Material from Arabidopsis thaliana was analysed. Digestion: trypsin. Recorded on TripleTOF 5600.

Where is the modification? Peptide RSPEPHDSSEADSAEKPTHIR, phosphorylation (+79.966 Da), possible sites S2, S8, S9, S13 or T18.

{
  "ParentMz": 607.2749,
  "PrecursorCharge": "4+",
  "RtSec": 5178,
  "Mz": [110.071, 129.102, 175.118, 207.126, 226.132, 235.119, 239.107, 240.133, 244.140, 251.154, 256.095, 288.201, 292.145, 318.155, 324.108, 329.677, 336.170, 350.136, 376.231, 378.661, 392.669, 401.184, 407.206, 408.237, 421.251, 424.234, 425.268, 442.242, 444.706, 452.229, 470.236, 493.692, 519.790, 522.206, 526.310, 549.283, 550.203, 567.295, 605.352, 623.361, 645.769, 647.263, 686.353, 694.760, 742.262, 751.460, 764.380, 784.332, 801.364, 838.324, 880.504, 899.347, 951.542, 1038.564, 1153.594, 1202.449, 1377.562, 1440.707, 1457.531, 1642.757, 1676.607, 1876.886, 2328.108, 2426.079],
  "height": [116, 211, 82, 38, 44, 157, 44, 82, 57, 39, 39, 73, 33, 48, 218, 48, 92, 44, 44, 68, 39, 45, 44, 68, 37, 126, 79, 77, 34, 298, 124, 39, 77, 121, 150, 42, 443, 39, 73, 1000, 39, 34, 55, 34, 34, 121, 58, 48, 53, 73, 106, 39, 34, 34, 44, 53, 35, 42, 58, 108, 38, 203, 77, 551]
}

Putting the modification on S2 matches b2 at 324.108, b4 at 550.203 and y17 at 1876.886; putting it on S8 does not. The ion evidence from b2 at 324.108, b4 at 550.203 and y17 at 1876.886 matches a modified S2 and not a modification on S9. The fragment evidence, b2 at 324.108, b4 at 550.203 and y17 at 1876.886, agrees with S2 but not with S13. The residue carrying it is S2: RS(ph)PEPHDSSEADSAEKPTHIR.

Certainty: 0.99
Interpreted peaks: 623.361 = y5, 2426.079 = precursor, 550.203 = b4, 452.229 = b4-H3PO4, 324.108 = b2, 1876.886 = y17, 235.119 = PH internal, 526.310 = y4, 522.206 = a4, 751.460 = y6, 110.071 = imm(H), 1642.757 = y15, 880.504 = y7, 175.118 = y1, 425.268 = y3, 519.790 = y9^2+, 605.352 = y5-H2O, 288.201 = y2, 838.324 = b15^2+, 408.237 = y3-NH3, 764.380 = y14^2+, 1457.531 = b13-H2O, 1202.449 = b10, 801.364 = b7-H3PO4, 401.184 = b7-H3PO4^2+, 226.132 = b2-H3PO4, 376.231 = y6^2+, 1153.594 = y10, 549.283 = b5-H3PO4, 1440.707 = y13, 251.154 = y6^3+, 493.692 = b8^2+, 645.769 = b12-H3PO4^2+, 899.347 = b7, 207.126 = PH-CO internal, 1377.562 = b13-H3PO4, 444.706 = b8-H3PO4^2+, 1038.564 = y9, 647.263 = b5, 694.760 = b12^2+, 951.542 = y8